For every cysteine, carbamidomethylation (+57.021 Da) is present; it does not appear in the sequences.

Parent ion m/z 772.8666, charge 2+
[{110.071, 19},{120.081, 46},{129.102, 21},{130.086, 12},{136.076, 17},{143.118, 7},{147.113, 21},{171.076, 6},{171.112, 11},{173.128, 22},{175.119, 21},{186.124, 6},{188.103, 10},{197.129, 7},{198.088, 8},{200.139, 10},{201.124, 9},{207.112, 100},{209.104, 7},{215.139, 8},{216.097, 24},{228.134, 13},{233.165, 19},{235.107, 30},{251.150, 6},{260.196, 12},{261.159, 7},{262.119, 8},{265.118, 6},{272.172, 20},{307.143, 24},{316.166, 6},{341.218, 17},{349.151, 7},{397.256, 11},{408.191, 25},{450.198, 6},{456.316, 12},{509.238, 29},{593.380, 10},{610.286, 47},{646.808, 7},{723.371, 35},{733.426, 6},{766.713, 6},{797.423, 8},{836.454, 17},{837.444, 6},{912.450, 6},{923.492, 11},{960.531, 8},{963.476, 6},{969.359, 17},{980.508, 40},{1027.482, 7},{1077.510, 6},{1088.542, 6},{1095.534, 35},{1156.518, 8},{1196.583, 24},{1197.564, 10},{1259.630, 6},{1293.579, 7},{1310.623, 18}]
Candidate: SFNTDGSLLTTTCK
How sure: high, 99%
Monoisotopic mass: 1543.7188 Da | Error: -0.1 ppm | Share of listed intensity explained: 65% | Bonds covered: 12 of 13 | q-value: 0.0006 | Measured neutral mass: 1543.719 Da | Cleavage: one end was not made by the enzyme
Peaks accounted for: [(120.081, "immonium F"), (129.102, "y(1)-H2O"), (130.086, "y(1)-NH3"), (147.113, "y(1)"), (173.128, "internal SL-CO"), (188.103, "internal NT-CO"), (197.129, "internal LT-H2O"), (198.088, "internal NT-H2O"), (201.124, "internal SL"), (207.112, "a(2)"), (215.139, "internal LT"), (216.097, "internal NT"), (235.107, "b(2)"), (262.119, "internal FN"), (307.143, "y(2)"), (349.151, "b(3)"), (408.191, "y(3)"), (450.198, "b(4)"), (509.238, "y(4)"), (610.286, "y(5)"), (646.808, "y(12)-H2O^2+"), (723.371, "y(6)"), (836.454, "y(7)"), (923.492, "y(8)"), (963.476, "y(9)-NH3"), (980.508, "y(9)"), (1095.534, "y(10)"), (1196.583, "y(11)"), (1310.623, "y(12)")]

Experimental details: Sample: Mus musculus. Conditions of this sample: genotype: wild type. Proteolysis: trypsin. For these measurements the instrument was Q Exactive Plus and fragmentation was done by HCD.